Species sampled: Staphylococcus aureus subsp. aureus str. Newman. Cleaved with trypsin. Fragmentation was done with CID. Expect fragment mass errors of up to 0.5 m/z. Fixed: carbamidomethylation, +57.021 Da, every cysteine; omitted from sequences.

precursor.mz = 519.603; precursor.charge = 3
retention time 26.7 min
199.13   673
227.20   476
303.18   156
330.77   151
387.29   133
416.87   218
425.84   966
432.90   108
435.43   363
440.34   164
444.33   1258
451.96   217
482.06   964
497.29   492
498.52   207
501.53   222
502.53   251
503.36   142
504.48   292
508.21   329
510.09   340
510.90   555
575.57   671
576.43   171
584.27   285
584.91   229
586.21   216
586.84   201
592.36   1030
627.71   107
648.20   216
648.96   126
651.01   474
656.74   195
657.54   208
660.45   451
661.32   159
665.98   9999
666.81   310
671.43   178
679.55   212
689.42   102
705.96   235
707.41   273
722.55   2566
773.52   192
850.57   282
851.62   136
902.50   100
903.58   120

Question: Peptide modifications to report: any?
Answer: No modification to report.

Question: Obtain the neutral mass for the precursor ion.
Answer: 1555.787 Da, the result of (m/z minus 1.00728) times 3.

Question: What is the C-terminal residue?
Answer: Arginine, R.

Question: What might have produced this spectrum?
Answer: ILYQHELYGHQR, firm

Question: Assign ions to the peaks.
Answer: {"a2+": 199.13, "b2+": 227.20, "y10+++": 444.33, "y7++": 451.96, "y11+++": 482.06, "y4+": 497.29, "y9++": 584.27, "y5+": 660.45, "y5+ 13C": 661.32, "y10++": 665.98, "y11++": 722.55, "y7+": 902.50}

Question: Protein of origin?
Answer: Luciferase-like monooxygenase (NWMN_0331, A0A0H3K666), residues 306 to 317.

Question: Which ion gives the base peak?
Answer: At m/z 665.98: y10++, corresponding to the last 10 residues (YQHELYGHQR), charge 2+.

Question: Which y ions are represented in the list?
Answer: y4, y5, y7, y9, y10 and y11.

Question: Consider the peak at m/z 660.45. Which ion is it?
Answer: mz=660.45; ion=y5+; description=the last 5 residues (YGHQR), charge 1+